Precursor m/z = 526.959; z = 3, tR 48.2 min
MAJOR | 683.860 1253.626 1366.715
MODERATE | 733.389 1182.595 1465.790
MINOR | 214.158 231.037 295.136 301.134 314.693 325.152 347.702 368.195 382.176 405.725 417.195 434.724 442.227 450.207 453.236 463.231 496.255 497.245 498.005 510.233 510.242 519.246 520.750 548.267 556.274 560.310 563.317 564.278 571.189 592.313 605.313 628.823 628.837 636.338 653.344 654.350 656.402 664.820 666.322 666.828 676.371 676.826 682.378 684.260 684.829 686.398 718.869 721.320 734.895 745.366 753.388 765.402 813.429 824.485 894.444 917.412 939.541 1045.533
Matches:
1. IVIAAIDRFEEFR	fairly confident
Chemical formula: C73H115N19O20
Calculated mass: 1577.8566 Da
Backbone bonds with an ion: 6 of 12
Precursor neutral mass: 1577.855 Da
Order taken from the database: I6-D7, R8-R13
Peak labels: 442.227 = y6++ | 556.274 = y8++ | 683.860 = y11++ | 733.389 = y12++ | 1182.595 = y9+ | 1253.626 = y10+ | 1366.715 = y11+ | 1465.790 = y12+

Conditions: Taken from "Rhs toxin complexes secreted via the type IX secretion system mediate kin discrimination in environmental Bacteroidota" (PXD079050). The sample is from Chryseobacterium nematophagum. Recorded for this sample: material: culture supernatant (secreted proteins); time: overnight culture; extract: TCA precipitation. Digest: trypsin. Analysis was carried out on timsTOF HT.